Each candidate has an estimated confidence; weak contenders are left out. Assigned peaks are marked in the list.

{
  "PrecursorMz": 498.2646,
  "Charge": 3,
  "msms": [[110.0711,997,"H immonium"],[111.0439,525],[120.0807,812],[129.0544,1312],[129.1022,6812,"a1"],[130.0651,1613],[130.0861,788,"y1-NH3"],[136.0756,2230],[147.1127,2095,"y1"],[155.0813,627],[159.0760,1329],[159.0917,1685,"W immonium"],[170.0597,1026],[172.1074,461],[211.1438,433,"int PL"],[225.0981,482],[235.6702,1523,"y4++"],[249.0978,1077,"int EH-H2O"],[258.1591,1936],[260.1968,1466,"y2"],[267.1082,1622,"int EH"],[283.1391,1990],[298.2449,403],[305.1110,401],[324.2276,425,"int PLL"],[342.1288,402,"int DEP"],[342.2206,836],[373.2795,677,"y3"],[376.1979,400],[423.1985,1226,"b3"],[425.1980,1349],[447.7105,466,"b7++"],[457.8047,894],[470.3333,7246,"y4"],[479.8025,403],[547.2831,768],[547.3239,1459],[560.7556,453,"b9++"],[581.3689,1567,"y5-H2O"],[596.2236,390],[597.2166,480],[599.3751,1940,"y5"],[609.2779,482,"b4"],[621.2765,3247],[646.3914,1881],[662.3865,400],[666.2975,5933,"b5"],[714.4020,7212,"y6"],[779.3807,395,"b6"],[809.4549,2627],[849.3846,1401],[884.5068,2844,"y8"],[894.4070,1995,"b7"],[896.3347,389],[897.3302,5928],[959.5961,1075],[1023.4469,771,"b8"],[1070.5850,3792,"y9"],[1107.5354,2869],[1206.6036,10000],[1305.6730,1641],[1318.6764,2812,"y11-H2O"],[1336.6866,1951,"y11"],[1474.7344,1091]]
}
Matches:
- (cam)-VEHWGLDEPLLK: uncertain
- VEH(cam)WGLDEPLLK: outside chance
- VE(cam)HWGLDEPLLK: outside chance
Too few site-determining ions to place the modification firmly.
Neutral mass: 1491.772 Da

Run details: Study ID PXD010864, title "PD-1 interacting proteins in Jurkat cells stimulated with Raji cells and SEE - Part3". organism=Homo sapiens. Experimental condition: strain: Jurkat T cells with Raji B cells; material: cell lysate; extract: Strep-Tactin affinity purification of PD-1 complexes. Enzymatic digestion was performed using trypsin. Source instrument: Orbitrap Fusion Lumos. The software merged each recognised isotope cluster into one peak at charge 1.